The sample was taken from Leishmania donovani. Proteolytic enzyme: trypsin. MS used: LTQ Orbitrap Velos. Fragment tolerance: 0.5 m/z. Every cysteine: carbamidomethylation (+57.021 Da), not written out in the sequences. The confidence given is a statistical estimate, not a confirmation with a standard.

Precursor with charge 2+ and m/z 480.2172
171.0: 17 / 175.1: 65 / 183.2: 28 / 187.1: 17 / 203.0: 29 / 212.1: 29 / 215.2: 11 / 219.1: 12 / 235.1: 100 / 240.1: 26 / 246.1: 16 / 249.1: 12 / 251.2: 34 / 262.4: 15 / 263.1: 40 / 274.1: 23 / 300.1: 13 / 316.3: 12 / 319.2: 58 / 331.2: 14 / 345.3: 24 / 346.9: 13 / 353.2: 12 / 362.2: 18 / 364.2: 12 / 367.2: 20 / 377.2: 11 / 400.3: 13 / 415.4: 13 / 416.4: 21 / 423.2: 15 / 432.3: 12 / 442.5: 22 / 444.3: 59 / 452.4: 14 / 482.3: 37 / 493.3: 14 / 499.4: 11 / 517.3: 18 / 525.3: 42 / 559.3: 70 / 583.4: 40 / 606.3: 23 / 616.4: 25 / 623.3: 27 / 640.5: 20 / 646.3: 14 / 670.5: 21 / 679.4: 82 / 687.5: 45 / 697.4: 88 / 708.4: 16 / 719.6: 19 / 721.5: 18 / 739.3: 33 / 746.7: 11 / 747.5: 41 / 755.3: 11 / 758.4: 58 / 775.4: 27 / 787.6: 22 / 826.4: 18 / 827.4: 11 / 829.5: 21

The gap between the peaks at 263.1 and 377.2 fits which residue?
The interval measures 114.1 and matches asparagine (N), residue mass 114.0.

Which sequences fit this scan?
- DFNTYGSR (0.99)

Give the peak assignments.
235.1 a2+, 697.4 y6+, 175.1 y1+, 319.2 y3+, 583.4 y5+, 263.1 b2+, 482.3 y4+, 623.3 b5-H2O+, 377.2 b3+

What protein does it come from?
Aconitate hydratase (CGC21_3280, E9BDN2), residues 710 to 717; number of other genes with the same peptide: 2.

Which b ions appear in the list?
b2 and b3.

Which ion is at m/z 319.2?
The peak at m/z 319.2 is assigned to y3+, which represents the last 3 residues (GSR), charge 1+.

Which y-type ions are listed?
y1, y3, y4, y5 and y6.